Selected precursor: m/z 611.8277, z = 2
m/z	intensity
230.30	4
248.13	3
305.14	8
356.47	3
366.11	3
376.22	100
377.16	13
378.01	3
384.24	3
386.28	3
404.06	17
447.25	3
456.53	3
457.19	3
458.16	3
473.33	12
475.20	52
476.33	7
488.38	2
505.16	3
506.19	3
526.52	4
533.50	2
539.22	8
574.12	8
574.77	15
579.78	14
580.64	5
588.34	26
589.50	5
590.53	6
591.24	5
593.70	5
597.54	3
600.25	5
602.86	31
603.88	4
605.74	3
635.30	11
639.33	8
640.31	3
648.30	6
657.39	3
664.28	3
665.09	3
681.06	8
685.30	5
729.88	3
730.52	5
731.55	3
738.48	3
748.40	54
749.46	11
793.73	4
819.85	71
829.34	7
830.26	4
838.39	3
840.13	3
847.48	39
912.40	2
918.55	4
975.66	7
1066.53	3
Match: C[Carbamidomethyl]SGVAC[Carbamidomethyl]LVK[TMT6plex] - very strong, 99%
Mods: carbamidomethylation on C1, carbamidomethylation on C6 and a TMT 6/10/11-plex tag on K9
Chemical formula: C48[13C]4H92N13[15N]O15S2
Error: -0.3 ppm
Share of listed intensity explained: 69%
Cleavages seen: 6 of 8
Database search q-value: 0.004
Precursor neutral mass: 1221.641 Da
Order taken from the database: C1-S2, L7-V8
Annotation: 248.13: b2, 305.14: b3, 376.22: y1, 377.16: y1 13C, 386.28: b4-H2O, 404.06: b4, 457.19: b5-H2O, 475.20: b5 or y2, 588.34: y3, 589.50: y3 13C, 602.86: precursor-H2O++, 635.30: b6, 748.40: y4, 749.46: y4 13C, 819.85: y5, 829.34: b8-H2O, 830.26: b8-H2O 13C, 847.48: b8, 918.55: y6, 975.66: y7

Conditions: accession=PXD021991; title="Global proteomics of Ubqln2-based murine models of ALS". The study's record names Homo sapiens and Mus musculus. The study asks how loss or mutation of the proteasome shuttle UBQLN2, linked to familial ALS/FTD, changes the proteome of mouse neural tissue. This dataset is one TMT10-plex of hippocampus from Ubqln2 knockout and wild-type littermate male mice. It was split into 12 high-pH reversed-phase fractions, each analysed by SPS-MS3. Experimental condition: material: hippocampus; tmt channels: Ubqln2 knockout and wild type littermates mixed; method: TMT10-plex SPS-MS3, Orbitrap Fusion; fraction: 3. Proteins were cut into peptides with trypsin. Fragmentation: CID. Low-resolution MS/MS; allow 0.5 m/z on fragment masses.